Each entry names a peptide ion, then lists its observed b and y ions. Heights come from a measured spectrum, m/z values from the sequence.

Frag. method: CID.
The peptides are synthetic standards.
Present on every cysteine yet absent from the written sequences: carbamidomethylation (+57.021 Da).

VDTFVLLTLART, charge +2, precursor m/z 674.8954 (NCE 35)
276.167	20	y(2)
347.204	40	y(3)
460.288	30	y(4)
561.336	60	y(5)
562.287	60	b(5)
615.366	999	b(11)(2+)
625.361	60	y(11)(2+)
787.504	20	y(7)
788.455	70	b(7)
886.572	10	y(8)
889.503	20	b(8)
1002.587	30	b(9)
1073.624	30	b(10)
1134.688	10	y(10)

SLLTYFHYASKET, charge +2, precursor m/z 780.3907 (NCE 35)
249.108	20	y(2)
314.207	40	b(3)
377.203	40	y(3)
415.255	50	b(4)
464.235	60	y(4)
491.735	30	y(8)(2+)
535.272	60	y(5)
548.777	10	b(9)(2+)
573.267	40	y(9)(2+)
578.318	30	b(5)
592.293	10	b(10)(2+)
623.791	150	y(10)(2+)
656.340	80	b(11)(2+)
680.333	380	y(11)(2+)
698.336	190	y(6)
720.862	999	b(12)(2+)
725.387	40	b(6)
736.875	80	y(12)(2+)
835.394	180	y(7)
862.446	120	b(7)
982.463	230	y(8)
1025.509	140	b(8)
1096.546	260	b(9)
1145.526	170	y(9)
1183.578	180	b(10)
1246.574	150	y(10)
1311.673	140	b(11)
1359.658	60	y(11)

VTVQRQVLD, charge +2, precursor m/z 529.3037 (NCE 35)
201.123	50	b(2)
247.129	250	y(2)
346.197	30	y(3)
356.709	50	b(6)(2+)
406.243	300	b(7)(2+)
428.250	50	b(4)
429.246	180	y(7)(2+)
462.785	999	b(8)(2+)
474.256	30	y(4)
479.769	40	y(8)(2+)
584.352	50	b(5)
630.357	100	y(5)
712.410	140	b(6)
758.416	140	y(6)
811.478	739	b(7)
857.484	140	y(7)
924.562	30	b(8)
958.532	10	y(8)

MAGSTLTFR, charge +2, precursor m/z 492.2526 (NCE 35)
175.119	160	y(1)
203.085	250	b(2)
260.106	60	b(3)
319.187	30	y(5)(2+)
322.187	80	y(2)
347.138	80	b(4)
391.214	30	y(7)(2+)
423.235	200	y(3)
426.732	50	y(8)(2+)
448.186	80	b(5)
536.319	180	y(4)
561.270	50	b(6)
637.367	270	y(5)
662.318	30	b(7)
724.399	100	y(6)
781.420	999	y(7)
809.386	20	b(8)
852.457	290	y(8)

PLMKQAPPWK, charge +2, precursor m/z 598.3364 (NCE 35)
211.144	214	b(2)
333.192	71	y(2)
342.185	119	b(3)
383.718	36	b(7)(2+)
427.748	24	y(7)(2+)
430.245	190	y(3)
432.244	36	b(8)(2+)
470.280	226	b(4)
493.268	333	y(8)(2+)
525.284	178	b(9)(2+)
527.298	999	y(4)
549.810	250	y(9)(2+)
669.375	642	b(6)
726.393	297	y(6)
766.428	83	b(7)
854.488	226	y(7)
863.481	36	b(8)
985.529	416	y(8)
1049.560	190	b(9)
1098.613	24	y(9)

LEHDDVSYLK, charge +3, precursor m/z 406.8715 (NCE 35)
130.602	20	y(2)(2+)
147.113	50	y(1)
212.134	20	y(3)(2+)
243.134	30	b(2)
248.114	70	b(4)(2+)
255.650	150	y(4)(2+)
260.197	90	y(2)
305.184	20	y(5)(2+)
305.627	260	b(5)(2+)
355.161	160	b(6)(2+)
362.697	40	y(6)(2+)
380.193	60	b(3)
398.677	250	b(7)(2+)
423.260	240	y(3)
480.209	50	b(8)(2+)
488.740	70	y(8)(2+)
495.220	300	b(4)
510.292	999	y(4)
536.751	20	b(9)(2+)
553.262	180	y(9)(2+)
609.361	80	y(5)
610.247	260	b(5)
709.315	110	b(6)
724.388	30	y(6)
796.347	10	b(7)
959.411	10	b(8)

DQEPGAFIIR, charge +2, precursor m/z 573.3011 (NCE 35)
244.093	200	b(2)
288.203	40	y(2)
310.200	10	y(5)(2+)
373.135	410	b(3)
387.237	30	y(7)(2+)
401.287	40	y(3)
451.758	40	y(8)(2+)
548.355	80	y(4)
598.247	50	b(6)
676.414	20	y(6)
745.315	20	b(7)
773.467	999	y(7)
858.399	30	b(8)
902.509	250	y(8)
971.483	30	b(9)

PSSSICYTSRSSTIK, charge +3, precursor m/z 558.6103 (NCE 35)
185.092	30	b(2)
440.248	10	y(8)(2+)
472.240	10	b(5)
521.780	20	y(9)(2+)
601.795	150	y(10)(2+)
658.337	110	y(11)(2+)
701.853	160	y(12)(2+)
707.817	10	b(13)(2+)
745.369	999	y(13)(2+)
764.359	10	b(14)(2+)
788.885	929	y(14)(2+)
795.334	30	b(7)

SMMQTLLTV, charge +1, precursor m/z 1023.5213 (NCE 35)
478.179	30	b(4)
546.350	140	y(5)
579.227	70	b(5)
674.408	539	y(6)
692.311	400	b(6)
805.395	999	b(7)
906.442	919	b(8)

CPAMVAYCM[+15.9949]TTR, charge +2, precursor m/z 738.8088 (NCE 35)
258.091	30	b(2)
276.167	60	y(2)
329.128	230	b(3)
377.214	50	y(3)
459.694	30	y(7)(2+)
460.168	200	b(4)
509.228	30	y(8)(2+)
524.250	40	y(4)
559.237	350	b(5)
574.748	80	y(9)(2+)
610.267	70	y(10)(2+)
630.274	290	b(6)
658.793	110	y(11)(2+)
684.280	300	y(5)
793.337	130	b(7)
847.344	500	y(6)
918.381	999	y(7)
953.368	80	b(8)
1017.449	659	y(8)
1100.403	20	b(9)
1148.490	260	y(9)
1201.451	50	b(10)
1219.527	150	y(10)
1302.499	30	b(11)